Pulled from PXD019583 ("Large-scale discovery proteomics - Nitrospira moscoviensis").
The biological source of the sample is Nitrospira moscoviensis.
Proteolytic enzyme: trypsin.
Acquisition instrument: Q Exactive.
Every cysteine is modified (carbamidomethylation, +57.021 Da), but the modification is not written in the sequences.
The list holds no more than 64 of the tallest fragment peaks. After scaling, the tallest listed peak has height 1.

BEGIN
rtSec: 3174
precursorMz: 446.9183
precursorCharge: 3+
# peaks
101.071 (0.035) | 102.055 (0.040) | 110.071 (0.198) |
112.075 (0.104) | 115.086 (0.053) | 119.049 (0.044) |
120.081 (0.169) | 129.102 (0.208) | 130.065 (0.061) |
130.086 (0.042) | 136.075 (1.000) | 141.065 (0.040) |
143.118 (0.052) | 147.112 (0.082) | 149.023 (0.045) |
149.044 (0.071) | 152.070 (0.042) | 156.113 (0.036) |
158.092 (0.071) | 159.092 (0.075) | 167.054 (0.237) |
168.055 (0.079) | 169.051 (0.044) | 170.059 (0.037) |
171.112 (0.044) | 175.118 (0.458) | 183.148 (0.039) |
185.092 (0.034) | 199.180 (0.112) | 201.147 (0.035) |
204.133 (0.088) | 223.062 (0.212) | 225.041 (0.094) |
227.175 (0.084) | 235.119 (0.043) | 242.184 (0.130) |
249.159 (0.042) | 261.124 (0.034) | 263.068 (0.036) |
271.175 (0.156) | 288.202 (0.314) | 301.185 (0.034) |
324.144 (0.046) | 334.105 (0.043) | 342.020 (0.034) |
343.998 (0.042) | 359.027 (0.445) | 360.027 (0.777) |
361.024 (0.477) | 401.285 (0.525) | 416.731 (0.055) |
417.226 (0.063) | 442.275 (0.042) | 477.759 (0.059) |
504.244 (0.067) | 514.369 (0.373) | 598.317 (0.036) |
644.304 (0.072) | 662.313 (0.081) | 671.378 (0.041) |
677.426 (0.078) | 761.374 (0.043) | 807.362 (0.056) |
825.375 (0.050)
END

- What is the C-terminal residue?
  Arginine (R).

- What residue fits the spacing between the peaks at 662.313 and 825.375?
  Gap of 163.062 observed, consistent with residue mass 163.063 for tyrosine (Y).

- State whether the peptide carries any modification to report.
  Yes. Modification entry: oxidation on M3.

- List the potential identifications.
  {"KLM(+15.99)DASYLILR": 0.99}

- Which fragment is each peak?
  - 136.08: Y immonium
- 158.09: y1-NH3+
- 175.12: y1+
- 199.18: internal LI-CO
- 201.15: y3++
- 227.18: internal LI
- 242.18: b2+
- 261.12: internal LM(+15.99)
- 263.07: internal M(+15.99)D
- 271.18: y2-NH3+
- 288.20: y2+
- 334.11: internal M(+15.99)DA
- 401.29: y3+
- 504.24: b4+
- 514.37: y4+
- 598.32: b6-CH4SO+
- 644.30: b6-H2O+
- 662.31: b6+
- 677.43: y5+
- 761.37: b7-CH4SO+
- 807.36: b7-H2O+
- 825.38: b7+